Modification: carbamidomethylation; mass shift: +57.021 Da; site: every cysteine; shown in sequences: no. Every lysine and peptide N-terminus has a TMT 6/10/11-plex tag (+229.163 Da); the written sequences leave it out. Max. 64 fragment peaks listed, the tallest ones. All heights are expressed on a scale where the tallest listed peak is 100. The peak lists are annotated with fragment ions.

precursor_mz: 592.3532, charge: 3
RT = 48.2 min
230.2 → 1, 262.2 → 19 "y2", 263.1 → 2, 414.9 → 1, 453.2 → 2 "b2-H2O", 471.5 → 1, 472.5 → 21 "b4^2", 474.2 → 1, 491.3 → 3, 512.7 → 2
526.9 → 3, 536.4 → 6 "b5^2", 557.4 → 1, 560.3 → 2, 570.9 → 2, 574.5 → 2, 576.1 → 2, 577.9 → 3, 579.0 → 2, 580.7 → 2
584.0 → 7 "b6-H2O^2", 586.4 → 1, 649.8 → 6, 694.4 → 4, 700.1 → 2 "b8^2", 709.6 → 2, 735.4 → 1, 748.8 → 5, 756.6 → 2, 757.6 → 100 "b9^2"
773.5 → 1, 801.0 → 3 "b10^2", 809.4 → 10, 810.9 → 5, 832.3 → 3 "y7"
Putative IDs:
* QIKDQILTDSR (99%)
Modified residues: only the fixed ones
Precursor mass error: +1.3 ppm
Bonds covered: 5 of 10
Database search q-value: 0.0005
Measured neutral mass: 1774.038 Da
Order not shown by the fragments: Q1-D4, I6-T8

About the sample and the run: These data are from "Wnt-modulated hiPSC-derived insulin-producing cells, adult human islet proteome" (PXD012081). This sample is of Homo sapiens origin. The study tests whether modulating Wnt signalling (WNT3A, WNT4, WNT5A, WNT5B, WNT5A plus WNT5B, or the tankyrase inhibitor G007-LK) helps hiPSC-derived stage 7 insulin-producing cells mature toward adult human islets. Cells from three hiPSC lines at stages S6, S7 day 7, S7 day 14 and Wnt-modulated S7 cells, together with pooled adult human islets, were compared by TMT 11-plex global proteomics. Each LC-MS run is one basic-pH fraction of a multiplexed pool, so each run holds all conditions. The sample: run type: fraction series; material: hiPSC-derived pancreatic endocrine cells and adult pancreatic islets (mixed in TMT pool); extract: basic pH reversed-phase peptide fraction. Enzyme used for proteolysis: trypsin. Spectra were acquired by CID fragmentation; the instrument was Orbitrap Fusion. Fragment tolerance: 0.5 m/z.